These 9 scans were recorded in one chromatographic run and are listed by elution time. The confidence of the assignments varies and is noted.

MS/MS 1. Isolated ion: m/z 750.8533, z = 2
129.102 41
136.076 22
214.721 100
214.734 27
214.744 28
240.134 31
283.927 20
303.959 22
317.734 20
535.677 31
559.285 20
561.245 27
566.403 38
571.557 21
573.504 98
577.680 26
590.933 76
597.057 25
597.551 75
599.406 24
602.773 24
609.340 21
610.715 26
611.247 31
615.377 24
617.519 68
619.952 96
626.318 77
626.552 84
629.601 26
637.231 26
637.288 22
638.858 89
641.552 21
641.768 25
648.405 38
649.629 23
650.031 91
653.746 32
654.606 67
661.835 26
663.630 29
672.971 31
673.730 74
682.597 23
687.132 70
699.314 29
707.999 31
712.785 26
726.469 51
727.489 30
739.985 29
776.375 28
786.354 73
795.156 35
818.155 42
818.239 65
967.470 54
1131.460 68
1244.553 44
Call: KQIC[+57.0215]GQPQPC[+57.0215]ER
Est. probability: 0.90
Chemical formula: C60H101N21O20S2 | Theoretical neutral mass: 1499.6973 Da | Order taken from the database: K1-Q2, C4-Q6, P7-Q8, P9-R12
Fragment assignments: 786.35 [y6]; 1131.46 [y9]; 1244.55 [y10]; 240.13 [b2-NH3]; 561.25 [y4]

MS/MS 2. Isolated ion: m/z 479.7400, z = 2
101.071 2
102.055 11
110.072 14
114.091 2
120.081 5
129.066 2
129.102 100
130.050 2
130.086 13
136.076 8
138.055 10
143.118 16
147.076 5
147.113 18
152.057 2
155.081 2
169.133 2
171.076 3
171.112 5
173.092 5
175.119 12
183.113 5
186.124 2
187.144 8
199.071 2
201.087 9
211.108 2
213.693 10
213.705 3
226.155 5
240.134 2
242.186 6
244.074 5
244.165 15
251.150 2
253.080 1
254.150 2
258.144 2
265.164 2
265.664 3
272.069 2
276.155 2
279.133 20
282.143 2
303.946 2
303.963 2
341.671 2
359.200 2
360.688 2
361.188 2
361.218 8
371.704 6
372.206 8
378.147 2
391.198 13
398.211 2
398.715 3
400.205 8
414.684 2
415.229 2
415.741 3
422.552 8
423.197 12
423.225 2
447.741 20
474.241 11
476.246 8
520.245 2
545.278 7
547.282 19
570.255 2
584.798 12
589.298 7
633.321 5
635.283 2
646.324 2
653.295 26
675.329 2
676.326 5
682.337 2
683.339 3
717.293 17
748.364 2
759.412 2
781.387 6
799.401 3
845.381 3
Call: LKM[+15.9949]M[+15.9949]FEK
Est. probability: 0.90
Chemical formula: C42H71N9O12S2 | Theoretical neutral mass: 957.4664 Da | Order taken from the database: none
Fragment assignments: 129.10 [y1-H2O]; 653.30 [y5-CH4SO]; 447.74 [precursor-CH4SO 2+]; 147.11 [y1]; 717.29 [y5]; 391.20 [y6-CH4SO 2+]; 130.09 [y1-NH3]; 423.20 [y6 2+]; 102.06 [immonium E]; 242.19 [b2]; 781.39 [y6-CH4SO]; 120.08 [immonium F]; 845.38 [y6]; 748.36 [b6-CH4SO]; 258.14 [y2-H2O]; 276.16 [y2]; 570.26 [y4]; 414.68 [y6-NH3 2+]; 423.23 [y3]

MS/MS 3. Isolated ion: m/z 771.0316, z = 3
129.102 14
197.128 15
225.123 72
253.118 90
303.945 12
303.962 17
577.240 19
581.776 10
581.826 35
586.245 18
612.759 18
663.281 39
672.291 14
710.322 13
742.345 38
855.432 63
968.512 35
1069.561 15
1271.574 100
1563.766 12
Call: KHEEDGGTTDTATILSNQHEK
Est. probability: 0.90
Chemical formula: C94H151N29O39 | Theoretical neutral mass: 2310.0724 Da | Order taken from the database: K1-T11, S16-K21
Fragment assignments: 855.43 [y7]; 663.28 [b13-H2O 2+]; 742.35 [y6]; 968.51 [y8]; 577.24 [b11-H2O 2+]; 612.76 [b12-H2O 2+]; 586.25 [b11 2+]; 1069.56 [y9]; 672.29 [b13 2+]; 129.10 [y1-H2O]

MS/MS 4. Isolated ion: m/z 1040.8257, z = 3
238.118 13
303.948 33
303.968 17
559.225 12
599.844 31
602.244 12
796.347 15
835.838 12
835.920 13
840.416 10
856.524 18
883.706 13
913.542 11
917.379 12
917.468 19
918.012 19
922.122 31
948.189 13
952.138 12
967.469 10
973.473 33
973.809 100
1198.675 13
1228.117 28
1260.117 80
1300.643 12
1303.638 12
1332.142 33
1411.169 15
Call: DSPSAGSPM[+15.9949]EQSESTLSQSPTSPTTRPTLK
Est. probability: 0.60
Could also be: anything else (0.40)
Fragment assignments: 973.81 [y28 3+ iso1]; 1260.12 [y23 2+]; 973.47 [y28 3+]; 1332.14 [y25 2+]; 599.84 [y11 2+]; 1228.12 [y23-CH4SO 2+]; 1411.17 [y27 2+]; 1198.68 [y11]; 1303.64 [y24 2+]; 602.24 [b7]; 913.54 [y8]

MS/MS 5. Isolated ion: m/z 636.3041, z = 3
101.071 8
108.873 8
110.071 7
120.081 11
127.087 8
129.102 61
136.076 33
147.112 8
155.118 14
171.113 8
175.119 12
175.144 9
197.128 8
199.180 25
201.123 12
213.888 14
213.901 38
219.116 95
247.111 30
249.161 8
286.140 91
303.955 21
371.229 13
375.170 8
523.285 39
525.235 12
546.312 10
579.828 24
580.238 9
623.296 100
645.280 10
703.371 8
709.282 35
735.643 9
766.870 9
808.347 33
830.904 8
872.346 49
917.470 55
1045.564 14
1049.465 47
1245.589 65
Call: M[+15.9949]VQSSIPVSGEDDKWGR
Est. probability: 0.90
Chemical formula: C80H127N23O29S | Theoretical neutral mass: 1905.8891 Da | Order taken from the database: M1-V2, S4-I6, P7-V8, S9-D13, K14-G16
Fragment assignments: 623.30 [y11 2+]; 219.12 [a2]; 1245.59 [y11]; 1049.47 [y9]; 247.11 [b2]; 525.24 [y9 2+]; 175.12 [y1]; 546.31 [y4]; 766.87 [y14 2+]; 830.90 [y15 2+]; 375.17 [b3]; 101.07 [immonium Q]
Likely interfering peptide: LGDLYEEEM[+15.9949]R (2+), giving 171.11 [b2]; 286.14 [b3]; 580.24 [y4]; 709.28 [y5]; 872.35 [y6]

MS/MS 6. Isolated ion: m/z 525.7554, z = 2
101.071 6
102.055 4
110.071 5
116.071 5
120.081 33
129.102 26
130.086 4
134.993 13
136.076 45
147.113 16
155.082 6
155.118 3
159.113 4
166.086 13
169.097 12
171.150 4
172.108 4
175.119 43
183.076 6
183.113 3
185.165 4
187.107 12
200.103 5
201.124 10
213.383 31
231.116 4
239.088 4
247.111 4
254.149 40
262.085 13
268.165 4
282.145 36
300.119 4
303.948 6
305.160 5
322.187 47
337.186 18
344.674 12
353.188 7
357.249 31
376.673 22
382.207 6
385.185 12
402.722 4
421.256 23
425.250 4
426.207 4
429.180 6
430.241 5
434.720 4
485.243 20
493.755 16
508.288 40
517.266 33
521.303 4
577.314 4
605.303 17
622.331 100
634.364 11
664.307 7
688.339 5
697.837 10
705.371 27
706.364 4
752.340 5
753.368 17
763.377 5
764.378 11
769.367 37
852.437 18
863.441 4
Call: [-17.0265]-QAVM[+15.9949]NSVFR
Est. probability: 0.99
Chemical formula: C45H71N13O14S | Theoretical neutral mass: 1049.4964 Da | Order taken from the database: Q1-A2
Fragment assignments: 622.33 [y5]; 322.19 [y2]; 175.12 [y1]; 508.29 [y4]; 254.15 [a3]; 769.37 [y6]; 282.15 [b3]; 120.08 [immonium F]; 705.37 [y6-CH4SO]; 421.26 [y3]; 376.67 [y6-NH3 2+]; 605.30 [y5-NH3]; 493.76 [precursor-CH4SO 2+]; 262.09 [int(M[+15.9949]N)]; 187.11 [int(SV)]; 169.10 [int(SV-H2O)]; 385.19 [y6 2+]; 353.19 [y6-CH4SO 2+]; 429.18 [b4]; 155.08 [a2]; 101.07 [immonium Q]; 183.08 [b2]; 305.16 [y2-NH3]; 752.34 [y6-NH3]; 434.72 [y7 2+]; 159.11 [int(SV-CO)]; 247.11 [int(VM[+15.9949])]; 426.21 [y7-NH3 2+]; 402.72 [y7-CH4SO 2+]

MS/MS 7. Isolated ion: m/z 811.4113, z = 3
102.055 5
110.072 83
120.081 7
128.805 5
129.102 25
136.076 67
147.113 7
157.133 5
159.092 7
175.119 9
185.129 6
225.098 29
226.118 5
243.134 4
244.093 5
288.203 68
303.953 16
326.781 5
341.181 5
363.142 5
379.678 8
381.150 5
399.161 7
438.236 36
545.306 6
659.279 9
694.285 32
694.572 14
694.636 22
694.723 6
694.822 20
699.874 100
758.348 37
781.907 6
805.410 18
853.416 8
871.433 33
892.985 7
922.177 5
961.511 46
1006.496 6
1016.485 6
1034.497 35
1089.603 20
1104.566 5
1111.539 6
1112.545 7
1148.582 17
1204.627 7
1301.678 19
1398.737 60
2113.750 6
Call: HSSSPYVLYPPDKPFLNSDLR
Est. probability: 0.99
Chemical formula: C112H166N28O33 | Theoretical neutral mass: 2431.2172 Da | Order taken from the database: H1-S2, P5-Y6, P14-D19
Fragment assignments: 699.87 [y12 2+]; 110.07 [immonium H]; 288.20 [y2]; 136.08 [immonium Y]; 1398.74 [y12]; 961.51 [y8]; 758.35 [b7]; 438.24 [int(PPDK)]; 1034.50 [b9]; 871.43 [b8]; 225.10 [b2]; 1089.60 [y9]; 1301.68 [y11]; 805.41 [precursor-H2O 3+]; 659.28 [b6]; 175.12 [y1]; 379.68 [b7 2+]; 853.42 [b8-H2O]; 120.08 [immonium F]; 1204.63 [y10]; 399.16 [b4]; 1016.49 [b9-H2O]; 545.31 [y9 2+]; 1006.50 [b18-H2O 2+]; 1104.57 [y19 2+]; 341.18 [int(PDK)]; 381.15 [b4-H2O]

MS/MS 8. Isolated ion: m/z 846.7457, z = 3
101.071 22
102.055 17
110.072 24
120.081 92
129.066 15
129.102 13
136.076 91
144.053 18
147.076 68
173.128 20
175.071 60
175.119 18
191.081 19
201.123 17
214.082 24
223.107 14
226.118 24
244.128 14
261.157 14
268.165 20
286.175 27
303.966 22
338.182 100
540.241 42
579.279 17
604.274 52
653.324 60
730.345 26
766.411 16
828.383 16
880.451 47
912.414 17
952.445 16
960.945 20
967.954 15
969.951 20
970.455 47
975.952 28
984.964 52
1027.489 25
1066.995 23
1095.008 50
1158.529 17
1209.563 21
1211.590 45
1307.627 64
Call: DKTAYVSLQQFTEM[+15.9949]NLLSDYR
Est. probability: 0.90
Chemical formula: C111H172N28O38S | Theoretical neutral mass: 2537.2108 Da | Order taken from the database: D1-K2, T3-Y5, V6-E13, S18-D19
Fragment assignments: 338.18 [y2]; 120.08 [immonium F]; 136.08 [immonium Y]; 653.32 [y5]; 880.45 [y7]; 540.24 [y4]; 1027.49 [y8]; 226.12 [b2-H2O]; 101.07 [immonium Q]; 175.12 [y1]; 579.28 [b5]; 102.06 [immonium E]; 766.41 [y6]; 244.13 [b2]

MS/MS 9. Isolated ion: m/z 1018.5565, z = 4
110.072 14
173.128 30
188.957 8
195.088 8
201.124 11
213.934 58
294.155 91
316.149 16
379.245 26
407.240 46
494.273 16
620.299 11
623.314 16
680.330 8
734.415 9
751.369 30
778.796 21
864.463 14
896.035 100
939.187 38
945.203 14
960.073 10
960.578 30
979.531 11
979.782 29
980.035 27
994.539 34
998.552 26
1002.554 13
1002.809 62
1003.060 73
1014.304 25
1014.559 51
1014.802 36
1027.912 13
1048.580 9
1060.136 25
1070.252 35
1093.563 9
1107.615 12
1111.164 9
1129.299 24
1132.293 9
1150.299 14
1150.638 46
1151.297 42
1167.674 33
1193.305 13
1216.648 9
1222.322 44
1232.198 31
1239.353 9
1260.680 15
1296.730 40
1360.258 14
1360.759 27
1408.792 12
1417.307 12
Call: VGHLSEGAIEVM[+15.9949]IQQENTSIKPILQVINIRPISTGNR
Est. probability: 0.90
Chemical formula: C176H300N52O56S | Theoretical neutral mass: 4070.1946 Da | Order taken from the database: V1-G2, E10-M12, N17-T18, S19-I20, P22-L24, Q25-R37
Fragment assignments: 896.04 [y16 2+]; 294.16 [b3]; 1003.06 [precursor-CH4SO 4+ iso2]; 1002.81 [precursor-CH4SO 4+ iso1]; 1014.56 [precursor-NH3 4+ iso1]; 1150.64 [y31 3+ iso1]; 407.24 [b4]; 1222.32 [y33 3+]; 1014.80 [precursor-NH3 4+ iso2]; 1167.67 [y21 2+]; 1232.20 [y22 2+]; 751.37 [b8]; 979.78 [y35 4+ iso1]; 980.04 [y35 4+ iso2]; 1360.76 [y24 2+ iso1]; 379.25 [a4]; 1014.30 [precursor-NH3 4+]; 1060.14 [y19 2+]; 778.80 [y21 3+]; 623.31 [b6]; 494.27 [b5]; 864.46 [b9]; 1360.26 [y24 2+]; 110.07 [immonium H]; 1150.30 [y31 3+]; 1002.55 [precursor-CH4SO 4+]; 1193.31 [y32 3+]; 1107.62 [y29 3+]; 979.53 [y35 4+]; 620.30 [b12 2+]; 960.07 [y17 2+]; 734.42 [y13 2+]; 680.33 [b7]

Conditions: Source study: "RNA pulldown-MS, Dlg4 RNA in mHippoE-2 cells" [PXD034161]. The sample was taken from Mus musculus. The study seeks RNA-binding proteins that prefer m6A-modified RNA, using a biotinylated RNA bait from a known m6A site in the Dlg4 (PSD-95) mRNA 3'-UTR. Lysates of a mouse hippocampal cell line were pulled down with m6A-RNA, unmodified A-RNA or no RNA, and the eluates were compared by proteomics. Sample details: strain: mHippoE-2; material: hippocampal cell line lysate; extract: RNA pulldown, streptavidin-agarose, biotin elution. The sample was digested using trypsin. Instrument | Q Exactive HF.